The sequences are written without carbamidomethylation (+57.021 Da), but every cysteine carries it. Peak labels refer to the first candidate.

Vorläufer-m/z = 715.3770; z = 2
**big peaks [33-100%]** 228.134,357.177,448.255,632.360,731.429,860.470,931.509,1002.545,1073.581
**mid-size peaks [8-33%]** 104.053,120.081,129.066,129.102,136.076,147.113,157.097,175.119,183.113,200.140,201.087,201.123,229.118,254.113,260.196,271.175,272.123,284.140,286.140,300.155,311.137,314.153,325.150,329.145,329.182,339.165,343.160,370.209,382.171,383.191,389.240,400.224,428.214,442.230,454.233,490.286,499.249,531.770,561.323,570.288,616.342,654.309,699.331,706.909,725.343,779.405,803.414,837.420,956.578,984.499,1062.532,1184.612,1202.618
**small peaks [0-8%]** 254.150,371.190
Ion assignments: 147.113: y1, 260.196: y2, 389.240: y3, 490.286: y4, 561.323: y5, 632.360: y6, 731.429: y7, 860.470: y8, 931.509: y9, 1002.545: y10, 1073.581: y11, 1202.618: y12, 129.066: b2, 228.134: b3, 357.177: b4, 428.214: b5, 499.249: b6, 570.288: b7, 699.331: b8, 129.102: y1-H2O, 1184.612: y12-H2O, 339.165: b4-H2O, 200.140: a3, 329.182: a4, 157.097: int. GV, 201.087: int. EA, 201.123: int. VE-CO, 229.118: int. VE, 254.113: int. EAA-H2O, 272.123: int. EAA, 286.140: int. GVE, 300.155: int. VEA, 343.160: int. EAAA, 371.190: int. VEAA
Top candidate: AGVEAAAEVAATEIK
Probability: 99%
Mods: none; Theoretical neutral mass: 1428.7460 Da; Explained intensity: 68%; Cleavages seen: 13 of 14; Protein: Heterogeneous nuclear ribonucleoprotein M (HNRNPM, P52272); Position in protein: 3-17; Stretches of unproven order: A1-G2

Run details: Source organism: Homo sapiens. Recorded for this sample: run type: fraction series; strain: Hep3B; material: cells; health: hepatocellular carcinoma; method: Q Exactive, data-dependent LC-MS/MS; fraction: fraction 23. The peptide ions were fragmented by HCD.